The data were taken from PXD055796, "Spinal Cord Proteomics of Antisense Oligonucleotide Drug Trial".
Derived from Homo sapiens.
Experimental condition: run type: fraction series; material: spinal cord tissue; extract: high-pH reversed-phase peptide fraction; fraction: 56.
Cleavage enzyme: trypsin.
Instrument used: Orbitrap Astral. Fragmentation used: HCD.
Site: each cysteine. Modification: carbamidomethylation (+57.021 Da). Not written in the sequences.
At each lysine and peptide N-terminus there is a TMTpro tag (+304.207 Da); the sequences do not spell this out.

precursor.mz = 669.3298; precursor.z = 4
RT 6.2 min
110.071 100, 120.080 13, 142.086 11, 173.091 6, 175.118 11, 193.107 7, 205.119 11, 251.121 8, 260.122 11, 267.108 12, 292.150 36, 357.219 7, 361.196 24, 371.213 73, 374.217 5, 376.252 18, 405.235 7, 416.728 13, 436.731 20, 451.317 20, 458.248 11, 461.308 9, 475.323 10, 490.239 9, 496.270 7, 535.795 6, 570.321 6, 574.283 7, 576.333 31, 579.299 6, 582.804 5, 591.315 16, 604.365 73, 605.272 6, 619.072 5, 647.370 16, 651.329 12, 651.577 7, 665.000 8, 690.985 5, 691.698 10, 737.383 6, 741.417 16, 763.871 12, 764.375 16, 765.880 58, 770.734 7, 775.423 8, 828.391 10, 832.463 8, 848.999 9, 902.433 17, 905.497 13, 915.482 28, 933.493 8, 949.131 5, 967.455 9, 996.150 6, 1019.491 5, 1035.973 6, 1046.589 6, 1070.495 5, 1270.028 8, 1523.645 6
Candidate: AVEHMFETEDGSKDEWR
Assignment confidence: 99%
Mods: only the fixed ones; Chemical formula: C104[13C]14H178N26[15N]4O38S; Share of listed intensity explained: 49%; Source protein: Spindlin-1 (SPIN1, Q9Y657); Residues: 136-152; Order not shown by the fragments: T8-D10, G11-K13
Identified fragments:
110.071 100 = imm. H, 120.080 13 = imm. F, 142.086 11 = ?, 173.091 6 = ?, 175.118 11 = y1, 193.107 7 = ?, 205.119 11 = ?, 251.121 8 = ?, 260.122 11 = ?, 267.108 12 = internal EH, 292.150 36 = ?, 357.219 7 = ?, 361.196 24 = y2, 371.213 73 = b4²⁺, 374.217 5 = ?, 376.252 18 = b1, 405.235 7 = ?, 416.728 13 = ?, 436.731 20 = b5²⁺, 451.317 20 = ?, 458.248 11 = ?, 461.308 9 = ?, 475.323 10 = b2, 490.239 9 = y3, 496.270 7 = ?, 535.795 6 = ?, 570.321 6 = ?, 574.283 7 = ?, 576.333 31 = ?, 579.299 6 = ?, 582.804 5 = y7-NH3²⁺, 591.315 16 = y7²⁺, 604.365 73 = b3, 605.272 6 = y4, 619.072 5 = ?, 647.370 16 = ?, 651.329 12 = ?, 651.577 7 = ?, 665.000 8 = ?, 690.985 5 = y14³⁺, 691.698 10 = ?, 737.383 6 = ?, 741.417 16 = b4, 763.871 12 = y10²⁺, 764.375 16 = y10²⁺ M+1, 765.880 58 = ?, 770.734 7 = ?, 775.423 8 = ?, 828.391 10 = y11²⁺, 832.463 8 = ?, 848.999 9 = ?, 902.433 17 = ?, 905.497 13 = ?, 915.482 28 = ?, 933.493 8 = ?, 949.131 5 = ?, 967.455 9 = y13²⁺, 996.150 6 = ?, 1019.491 5 = ?, 1035.973 6 = y14²⁺, 1046.589 6 = ?, 1070.495 5 = ?, 1270.028 8 = ?, 1523.645 6 = ?